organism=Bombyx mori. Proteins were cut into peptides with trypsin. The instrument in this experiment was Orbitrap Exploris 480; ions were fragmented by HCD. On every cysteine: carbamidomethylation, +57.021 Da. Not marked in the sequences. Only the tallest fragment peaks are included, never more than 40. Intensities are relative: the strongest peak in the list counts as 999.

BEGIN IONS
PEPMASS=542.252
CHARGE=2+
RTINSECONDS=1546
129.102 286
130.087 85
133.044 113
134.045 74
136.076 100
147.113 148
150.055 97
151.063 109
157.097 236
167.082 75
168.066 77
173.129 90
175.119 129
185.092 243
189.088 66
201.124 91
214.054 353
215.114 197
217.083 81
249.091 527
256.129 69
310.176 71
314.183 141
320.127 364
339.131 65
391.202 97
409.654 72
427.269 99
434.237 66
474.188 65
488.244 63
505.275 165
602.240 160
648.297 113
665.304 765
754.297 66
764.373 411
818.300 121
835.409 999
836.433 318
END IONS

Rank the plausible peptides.
TM(+15.99)AVCATTGR
Conf.: near certain

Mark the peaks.
y8	835.409
y6	665.304
b2	249.091
y7	764.373
b3	320.127
b2-CH4SO	185.092
y2-NH3	215.114
y5	505.275
y1	175.119
imm(C(cam))	133.044
b3-CH4SO	256.129
y4	434.237
y5-NH3	488.244